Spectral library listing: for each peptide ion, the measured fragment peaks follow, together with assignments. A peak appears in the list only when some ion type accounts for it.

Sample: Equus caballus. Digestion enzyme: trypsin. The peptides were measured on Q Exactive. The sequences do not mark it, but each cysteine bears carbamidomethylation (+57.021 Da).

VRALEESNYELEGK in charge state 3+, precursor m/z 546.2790
<peaks>
  136.076,999 <imm Y>
  129.102,730 <y1-H2O+>
  204.134,712 <y2+>
  102.055,554 <imm E>
  569.341,481 <b5+>
  440.298,335 <b4+>
  315.166,329 <y3-H2O+>
  446.261,312 <y4+>
  120.081,298 <b2-NH3++>
  147.113,270 <y1+>
  698.383,255 <b6+>
  899.457,244 <b8+>
  575.304,232 <y5+>
  333.177,214 <y3+>
  130.086,211 <y1-NH3+>
  215.139,147 <int. LE-CO>
  738.364,146 <y6+>
  243.134,144 <int. LE>
  412.303,140 <a4+>
  239.150,128 <b2-NH3+>
  670.388,127 <a6+>
  293.114,123 <int. YE>
  186.123,120 <y2-H2O+>
  541.346,118 <a5+>
  767.404,110 <b7-H2O+>
  256.176,92 <b2+>
  265.118,92 <int. YE-CO>
  557.292,90 <y5-H2O+>
  327.214,87 <b3+>
  187.107,72 <y2-NH3+>
  871.462,70 <a8+>
  785.412,70 <b7+>
  202.082,69 <int. SN>
  157.133,68 <int. AL-CO>
  185.128,66 <int. AL>
  187.071,57 <int. EG>
  299.220,53 <a3+>
  225.123,51 <int. LE-H2O>
  407.154,45 <int. NYE>
  406.197,33 <int. YEL>
</peaks>
Confidence in the match: almost certain, 99%